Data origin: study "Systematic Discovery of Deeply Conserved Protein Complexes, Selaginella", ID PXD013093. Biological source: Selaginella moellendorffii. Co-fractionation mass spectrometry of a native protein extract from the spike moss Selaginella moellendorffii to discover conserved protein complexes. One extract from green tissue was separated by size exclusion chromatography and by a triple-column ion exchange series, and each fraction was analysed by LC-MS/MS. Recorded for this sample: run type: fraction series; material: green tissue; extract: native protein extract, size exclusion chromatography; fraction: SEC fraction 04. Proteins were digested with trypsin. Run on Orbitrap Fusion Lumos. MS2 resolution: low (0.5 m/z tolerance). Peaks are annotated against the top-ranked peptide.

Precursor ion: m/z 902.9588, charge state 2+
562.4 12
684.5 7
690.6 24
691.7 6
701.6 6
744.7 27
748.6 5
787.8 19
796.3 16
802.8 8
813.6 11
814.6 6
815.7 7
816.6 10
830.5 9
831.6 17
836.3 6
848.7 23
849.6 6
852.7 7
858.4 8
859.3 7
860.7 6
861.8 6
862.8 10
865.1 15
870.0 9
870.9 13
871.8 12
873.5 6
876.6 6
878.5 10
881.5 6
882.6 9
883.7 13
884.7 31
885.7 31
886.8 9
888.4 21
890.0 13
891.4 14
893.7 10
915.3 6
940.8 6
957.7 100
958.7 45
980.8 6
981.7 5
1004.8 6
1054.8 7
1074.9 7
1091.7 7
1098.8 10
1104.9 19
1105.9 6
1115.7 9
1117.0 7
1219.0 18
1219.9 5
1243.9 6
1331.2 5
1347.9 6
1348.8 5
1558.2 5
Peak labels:
  562.4 y5
  690.6 y6 +Q
  860.7 y8 +AV
  957.7 y9 +P
  1104.9 y10 +F
  1219.0 y11 +N
  1347.9 y12 +E
  796.3 y14^2 +NE
  852.7 y15^2 +L
  701.6 b6
  848.7 b7 +F
  1115.7 b10 +PAV
  1243.9 b11 +Q
  1558.2 b14 +SQV
  940.8 y9-NH3
  684.5 b6-NH3
  830.5 b7-H2O
  831.6 b7-NH3
  1098.8 b10-NH3
  691.7 y6+i
  849.6 b7+i
  958.7 y9+i
  1105.9 y10+i
  1219.9 y11+i
  1348.8 y12+i
Candidates, best first:
1. TLNEENFPAVQSQVTK: confident, 99%
Molecular formula: C78H125N21O28
Error: +1.5 ppm
Backbone bonds with an ion: 10 of 15
Measured neutral mass: 1803.903 Da
Order not shown by the fragments: N3-E4, A9-V10, S12-V14, T15-K16